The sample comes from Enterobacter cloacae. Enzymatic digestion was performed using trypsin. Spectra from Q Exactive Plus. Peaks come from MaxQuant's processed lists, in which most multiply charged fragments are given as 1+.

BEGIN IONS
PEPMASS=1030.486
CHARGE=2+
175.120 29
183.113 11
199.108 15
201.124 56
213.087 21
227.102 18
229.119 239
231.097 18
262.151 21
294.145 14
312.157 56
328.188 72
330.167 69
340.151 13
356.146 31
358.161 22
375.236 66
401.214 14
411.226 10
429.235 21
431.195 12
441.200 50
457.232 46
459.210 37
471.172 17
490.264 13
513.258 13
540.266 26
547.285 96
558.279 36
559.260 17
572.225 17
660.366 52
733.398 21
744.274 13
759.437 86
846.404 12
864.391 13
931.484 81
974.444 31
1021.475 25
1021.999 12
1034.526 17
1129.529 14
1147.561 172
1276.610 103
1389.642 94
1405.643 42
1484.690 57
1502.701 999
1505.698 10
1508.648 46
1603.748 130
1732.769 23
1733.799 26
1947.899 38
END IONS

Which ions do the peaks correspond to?
175.120 -> y1 | 262.151 -> y2 | 375.236 -> y3 | 490.264 -> y4 | 547.285 -> y5 | 660.366 -> y6 | 759.437 -> y7 | 931.484 -> y9 | 1147.561 -> y11 | 1276.610 -> y12 | 1405.643 -> y13 | 1502.701 -> y14 | 1603.748 -> y15 | 229.119 -> b2 | 328.188 -> b3 | 457.232 -> b4 | 558.279 -> b5 | 1484.690 -> y14-H2O | 540.266 -> b5-H2O | 201.124 -> a2 | 429.235 -> a4 | 1021.475 -> prec-H2O 2+ | 199.108 -> int. TP | 213.087 -> int. ET-H2O | 227.102 -> int. PE | 231.097 -> int. ET | 312.157 -> int. VET-H2O | 330.167 -> int. VET | 340.151 -> int. EVE-H2O | 356.146 -> int. PEE | 358.161 -> int. EVE | 459.210 -> int. EVET | 471.172 -> int. PEEN[+0.9840] | 572.225 -> int. PEEN[+0.9840]T

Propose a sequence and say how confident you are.
VEVETPEEN[+0.9840]TGDVIGDLSR (prob. 95%)

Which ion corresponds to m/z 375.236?
m/z 375.236 is labelled y3, which refers to the last 3 residues (LSR), charge 1+.

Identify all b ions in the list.
b2, b3, b4 and b5.